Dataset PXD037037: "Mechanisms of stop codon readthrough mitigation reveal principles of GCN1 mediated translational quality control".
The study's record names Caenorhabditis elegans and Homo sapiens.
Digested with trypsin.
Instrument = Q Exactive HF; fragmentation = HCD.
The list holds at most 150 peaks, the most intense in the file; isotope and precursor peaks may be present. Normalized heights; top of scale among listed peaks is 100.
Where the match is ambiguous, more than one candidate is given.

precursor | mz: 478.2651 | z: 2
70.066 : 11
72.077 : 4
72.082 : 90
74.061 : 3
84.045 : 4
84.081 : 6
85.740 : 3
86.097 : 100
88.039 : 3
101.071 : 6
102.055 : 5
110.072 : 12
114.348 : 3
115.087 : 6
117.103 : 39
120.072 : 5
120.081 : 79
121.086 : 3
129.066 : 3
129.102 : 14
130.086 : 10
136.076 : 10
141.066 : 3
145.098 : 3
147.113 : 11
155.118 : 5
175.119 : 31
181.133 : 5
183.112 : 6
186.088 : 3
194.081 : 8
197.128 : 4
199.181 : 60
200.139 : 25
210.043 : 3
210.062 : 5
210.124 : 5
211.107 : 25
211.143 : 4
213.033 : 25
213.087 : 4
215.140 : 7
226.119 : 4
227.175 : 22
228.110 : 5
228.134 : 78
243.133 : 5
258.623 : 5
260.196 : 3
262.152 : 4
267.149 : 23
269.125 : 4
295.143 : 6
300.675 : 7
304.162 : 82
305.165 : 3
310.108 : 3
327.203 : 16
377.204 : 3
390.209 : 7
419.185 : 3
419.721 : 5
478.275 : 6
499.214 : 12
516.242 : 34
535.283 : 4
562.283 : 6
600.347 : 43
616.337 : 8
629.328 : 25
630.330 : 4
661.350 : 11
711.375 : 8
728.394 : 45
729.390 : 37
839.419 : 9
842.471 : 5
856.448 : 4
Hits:
1. VQVLPDER | near certain, 99%
Mods: none
Theoretical neutral mass: 954.5134 Da
Error: +2.3 ppm
Explained intensity: 53%
Source protein: Protein tweety homolog (CELE_M28.8, Q21574)
Position in protein: 782-789
Measured neutral mass: 954.516 Da
Order not shown by the fragments: none
Identified fragments: 70.066 = imm(P) | 72.082 = imm(V) | 84.045 = imm(E-H2O) | 86.097 = imm(L/I) | 88.039 = imm(D) | 101.071 = imm(Q) | 102.055 = imm(E) | 175.119 = y1 | 200.139 = a2 | 210.124 = b2-H2O | 211.107 = b2-NH3 | 211.143 = LP internal | 213.087 = PD internal | 228.134 = b2 | 258.623 = y4++ | 304.162 = y2 | 305.165 = y2 iso1 | 327.203 = b3 | 419.185 = y3 | 419.721 = y7-H2O++ | 499.214 = y4-NH3 | 516.242 = y4 | 629.328 = y5 | 630.330 = y5 iso1 | 711.375 = y6-NH3 | 728.394 = y6 | 839.419 = y7-NH3 | 856.448 = y7